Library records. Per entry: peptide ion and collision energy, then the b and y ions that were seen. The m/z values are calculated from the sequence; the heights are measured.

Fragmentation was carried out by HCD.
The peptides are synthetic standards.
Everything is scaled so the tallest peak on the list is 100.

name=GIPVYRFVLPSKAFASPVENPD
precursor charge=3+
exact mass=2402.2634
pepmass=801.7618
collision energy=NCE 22
#Peak m/z	relative abundance	Ion
231.098	100	y2
1087.094	62	b20^2+
1030.072	20	b19^2+
345.140	13	y3
1045.619	12	b9
965.551	11	b18^2+
1117.086	5	y20^2+
670.304	4	y6
867.490	4	b16^2+
932.535	4	b8
474.183	3	y4
679.833	3	y13^2+
823.974	3	b15^2+
171.113	2	b2
523.313	2	b9^2+
757.336	2	y7
788.456	2	b14^2+
714.922	1	b13^2+
END

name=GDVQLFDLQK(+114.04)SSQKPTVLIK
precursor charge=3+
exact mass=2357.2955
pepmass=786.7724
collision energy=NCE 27
#Peak m/z	relative abundance	Ion
923.525	100	y15^2+
980.067	67	y16^2+
849.991	29	y14^2+
1044.097	21	y17^2+
792.478	18	y13^2+
400.183	17	b4
272.124	14	b3
513.267	10	b5
670.450	10	y6
735.936	10	y12^2+
147.113	9	y1
1100.667	9	y10
671.906	7	y11^2+
260.197	5	y2
373.281	5	y3
798.545	4	y7
1013.635	4	y9
1342.805	4	y11
660.335	3	b6
673.341	3	b11^2+
173.056	2	b2
550.837	2	y10^2+
1016.505	2	b9
END

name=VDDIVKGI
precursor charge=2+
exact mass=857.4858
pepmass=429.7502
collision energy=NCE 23
#Peak m/z	relative abundance	Ion
644.398	100	y6
759.425	96	y7
215.103	61	b2
416.287	43	y4
330.130	29	b3
317.218	28	y3
529.371	20	y5
443.214	15	b4
727.398	10	b7
132.102	8	y1
189.123	6	y2
542.282	3	b5
380.216	1	y7^2+
END

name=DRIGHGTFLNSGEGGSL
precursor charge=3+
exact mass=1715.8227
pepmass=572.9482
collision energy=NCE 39
#Peak m/z	relative abundance	Ion
132.102	100	y1
369.188	40	b7^2+
219.134	35	y2
442.722	32	b8^2+
556.286	26	b10^2+
110.071	19	immonium H
579.300	18	b5
276.155	15	y3
318.664	14	b6^2+
499.264	14	b9^2+
737.369	13	b7
997.521	13	b9
290.154	12	b5^2+
385.219	12	b3
628.313	12	b12^2+
442.241	11	b4
884.437	11	b8
599.802	7	b11^2+
272.135	6	b2
1111.564	5	b10
END

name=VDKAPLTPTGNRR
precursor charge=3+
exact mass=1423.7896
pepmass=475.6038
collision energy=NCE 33
#Peak m/z	relative abundance	Ion
506.288	100	y9^2+
541.807	46	y10^2+
605.854	19	y11^2+
663.368	14	y12^2+
414.235	9	b4
175.119	5	y1
350.696	5	y6^2+
401.220	5	y7^2+
700.385	5	y6
457.762	4	y8^2+
215.103	3	b2
343.198	2	b3
801.433	1	y7
END

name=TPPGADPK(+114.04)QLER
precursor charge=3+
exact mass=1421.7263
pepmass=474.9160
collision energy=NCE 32
#Peak m/z	relative abundance	Ion
442.751	100	y6^2+
884.495	59	y6
545.304	54	y4
612.820	51	y10^2+
199.108	28	b2
417.246	24	y3
539.246	19	b6
175.119	18	y1
787.442	13	y5
304.162	12	y2
1127.580	12	y9
999.522	8	y7
661.347	5	y11^2+
1070.559	5	y8
424.219	3	b5
500.265	3	y7^2+
564.294	3	y9^2+
394.225	2	y5^2+
535.783	2	y8^2+
296.160	1	b3
353.182	1	b4
END